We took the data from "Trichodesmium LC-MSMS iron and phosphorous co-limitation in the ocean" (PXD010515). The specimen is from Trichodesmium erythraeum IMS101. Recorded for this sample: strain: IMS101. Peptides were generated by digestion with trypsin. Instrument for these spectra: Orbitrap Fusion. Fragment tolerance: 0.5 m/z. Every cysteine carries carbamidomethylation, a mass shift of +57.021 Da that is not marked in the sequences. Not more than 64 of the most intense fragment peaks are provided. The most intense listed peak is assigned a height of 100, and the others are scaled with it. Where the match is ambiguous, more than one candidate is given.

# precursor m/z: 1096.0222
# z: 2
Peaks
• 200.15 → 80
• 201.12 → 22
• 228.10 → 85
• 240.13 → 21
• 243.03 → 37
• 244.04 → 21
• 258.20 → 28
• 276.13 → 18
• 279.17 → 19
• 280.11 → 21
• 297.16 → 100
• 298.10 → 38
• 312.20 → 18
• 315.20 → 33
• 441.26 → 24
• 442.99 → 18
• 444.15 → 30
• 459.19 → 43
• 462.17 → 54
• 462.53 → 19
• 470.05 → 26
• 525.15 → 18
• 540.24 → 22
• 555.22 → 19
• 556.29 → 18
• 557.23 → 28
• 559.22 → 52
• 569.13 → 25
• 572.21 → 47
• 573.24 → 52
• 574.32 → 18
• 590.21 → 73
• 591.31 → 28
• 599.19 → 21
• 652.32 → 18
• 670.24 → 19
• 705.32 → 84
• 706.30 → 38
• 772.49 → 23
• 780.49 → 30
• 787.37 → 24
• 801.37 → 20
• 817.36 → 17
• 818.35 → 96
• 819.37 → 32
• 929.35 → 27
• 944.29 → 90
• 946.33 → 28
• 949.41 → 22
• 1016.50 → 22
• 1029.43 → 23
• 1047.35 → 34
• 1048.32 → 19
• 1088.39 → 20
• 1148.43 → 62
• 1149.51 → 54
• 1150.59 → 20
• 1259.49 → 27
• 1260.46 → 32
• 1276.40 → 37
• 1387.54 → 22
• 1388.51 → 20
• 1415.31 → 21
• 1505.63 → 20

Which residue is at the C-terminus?
Lysine, symbol K.

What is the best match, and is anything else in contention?
  NLSLEETQQTTQLDQGEEK, probability 99%

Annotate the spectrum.
276.13: y2
462.17: y4
590.21: y5
705.32: y6
818.35: y7
946.33: y8
1047.35: y9
1148.43: y10
1276.40: y11
1505.63: y13
228.10: b2
315.20: b3
557.23: b5
787.37: b7
444.15: y4-H2O
572.21: y5-H2O
573.24: y5-NH3
801.37: y7-NH3
929.35: y8-NH3
1029.43: y9-H2O
1259.49: y11-NH3
1387.54: y12-NH3
297.16: b3-H2O
540.24: b5-NH3
200.15: a2
574.32: y5-NH3+i
591.31: y5+i
706.30: y6+i
819.37: y7+i
1048.32: y9+i
1149.51: y10+i
1388.51: y12-NH3+i